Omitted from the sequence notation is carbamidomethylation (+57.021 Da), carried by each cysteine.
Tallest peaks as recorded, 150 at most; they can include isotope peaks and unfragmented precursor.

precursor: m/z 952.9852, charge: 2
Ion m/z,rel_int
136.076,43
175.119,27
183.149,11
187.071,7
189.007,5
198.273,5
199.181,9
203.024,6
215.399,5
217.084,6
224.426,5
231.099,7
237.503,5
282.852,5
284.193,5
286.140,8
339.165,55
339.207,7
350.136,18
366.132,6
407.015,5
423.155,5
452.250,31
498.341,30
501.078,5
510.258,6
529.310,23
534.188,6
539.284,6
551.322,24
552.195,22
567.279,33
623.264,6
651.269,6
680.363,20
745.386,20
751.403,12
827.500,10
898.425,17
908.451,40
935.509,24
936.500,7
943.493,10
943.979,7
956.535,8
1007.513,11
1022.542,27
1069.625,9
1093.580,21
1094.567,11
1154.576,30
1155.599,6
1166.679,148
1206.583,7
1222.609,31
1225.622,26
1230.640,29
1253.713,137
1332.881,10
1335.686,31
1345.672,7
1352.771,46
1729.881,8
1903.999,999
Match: [-17.0265]-QLIDGGLAFVYSEPERK - 90%
Modified residues: cyclisation to pyroglutamate on the N-terminus | Chemical formula: C87H133N21O27 | Theoretical neutral mass: 1903.9680 Da | Precursor error: -6.4 ppm | Bonds covered: 8 of 16 | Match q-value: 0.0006 | Precursor neutral mass: 1903.956 Da
Matched peaks: [(529.31, "y4"), (745.39, "y6"), (908.45, "y7"), (1007.51, "y8"), (1154.58, "y9"), (1225.62, "y10"), (510.26, "b5"), (567.28, "b6"), (680.36, "b7"), (751.40, "b8"), (539.28, "a6"), (943.98, "precursor-H2O^2"), (136.08, "immonium Y")]

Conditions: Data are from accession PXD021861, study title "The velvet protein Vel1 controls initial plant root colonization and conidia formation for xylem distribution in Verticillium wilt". Taxon: Verticillium dahliae JR2. Sample details: strain: JR2; material: mycelium; medium: potato dextrose medium; time: 72 h growth; extract: GFP-Trap affinity pull-down. The proteins were cleaved with trypsin. The instrument was Q Exactive HF. The peak lists were processed by MaxQuant, which moves fragments of known charge to their 1+ m/z.